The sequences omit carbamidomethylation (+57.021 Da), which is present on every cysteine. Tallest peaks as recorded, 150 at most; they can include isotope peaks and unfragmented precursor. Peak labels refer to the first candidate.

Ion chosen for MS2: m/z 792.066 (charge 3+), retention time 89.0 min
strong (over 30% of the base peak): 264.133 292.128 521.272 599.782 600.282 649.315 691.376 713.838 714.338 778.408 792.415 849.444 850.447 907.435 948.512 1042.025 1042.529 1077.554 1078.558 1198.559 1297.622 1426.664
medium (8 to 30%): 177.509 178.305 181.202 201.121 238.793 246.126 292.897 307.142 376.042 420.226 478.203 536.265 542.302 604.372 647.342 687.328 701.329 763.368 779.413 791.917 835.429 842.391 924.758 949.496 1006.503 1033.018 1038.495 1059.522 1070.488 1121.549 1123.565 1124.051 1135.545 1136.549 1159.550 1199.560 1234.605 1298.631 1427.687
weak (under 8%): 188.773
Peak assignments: -
Candidate: unidentified

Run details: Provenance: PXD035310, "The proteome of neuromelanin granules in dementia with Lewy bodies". The sample analysed here came from Homo sapiens. Exploratory study of the proteome of neuromelanin granules and the surrounding substantia nigra tissue, isolated by laser microdissection from post-mortem brains of dementia with Lewy bodies cases and healthy controls. Global label-free data-dependent proteomics was validated by targeted parallel reaction monitoring. Proteolytic enzyme: trypsin. Fragmentation by HCD; spectra measured on Orbitrap Fusion Lumos.